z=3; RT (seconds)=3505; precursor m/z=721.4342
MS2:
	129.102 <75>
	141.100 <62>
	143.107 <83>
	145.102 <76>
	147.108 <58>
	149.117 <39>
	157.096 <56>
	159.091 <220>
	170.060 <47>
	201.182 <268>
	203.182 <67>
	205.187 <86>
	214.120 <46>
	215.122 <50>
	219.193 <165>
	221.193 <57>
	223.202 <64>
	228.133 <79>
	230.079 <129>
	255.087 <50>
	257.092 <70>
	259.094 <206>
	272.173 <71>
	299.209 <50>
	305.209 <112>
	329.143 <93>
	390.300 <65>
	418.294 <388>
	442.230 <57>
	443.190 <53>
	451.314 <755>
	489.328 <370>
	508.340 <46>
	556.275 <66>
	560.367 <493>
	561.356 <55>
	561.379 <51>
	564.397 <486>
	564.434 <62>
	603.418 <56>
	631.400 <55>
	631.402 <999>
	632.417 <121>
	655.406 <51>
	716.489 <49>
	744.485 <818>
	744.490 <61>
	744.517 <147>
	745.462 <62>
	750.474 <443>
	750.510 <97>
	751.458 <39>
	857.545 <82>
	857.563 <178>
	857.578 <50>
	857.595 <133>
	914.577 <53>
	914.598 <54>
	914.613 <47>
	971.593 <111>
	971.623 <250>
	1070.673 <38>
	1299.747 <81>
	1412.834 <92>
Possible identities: {"[iTRAQ8plex]-LAAAILGGVDNIWIK[iTRAQ8plex]": "high, 99%"}
Modified residues: an iTRAQ 8-plex tag on the N-terminus and an iTRAQ 8-plex tag on K15
Calculated monoisotopic mass: 2161.3084 Da
Mass error: -12.8 ppm
Matched intensity: 57%
Backbone bonds with an ion: 13 of 14
Order not fixed by the main ion series: D10-N11
Assignments:
m/z 129.102: int GV-CO
m/z 157.096: int GV
m/z 159.091: immonium W
m/z 228.133: int NI
m/z 305.209: tag ion
m/z 329.143: int VDN
m/z 390.300: a1+
m/z 418.294: b1+
m/z 442.230: int VDNI
m/z 451.314: y1+
m/z 489.328: b2+
m/z 560.367: b3+
m/z 564.397: y2+
m/z 631.402: b4+
m/z 716.489: a5+
m/z 744.490: b5+
m/z 750.474: y3+
m/z 857.578: b6+
m/z 914.598: b7+
m/z 971.623: b8+
m/z 1070.673: b9+
m/z 1299.747: b11+
m/z 1412.834: b12+

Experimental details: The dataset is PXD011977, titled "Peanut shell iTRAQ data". Sample source (organism): Arachis hypogaea. Conditions of this sample: run type: fraction series; material: shell; extract: high-pH reversed-phase peptide fraction; itraq channels: mixed treatment conditions. Protein digestion was performed with trypsin. The spectra were recorded on TripleTOF 5600.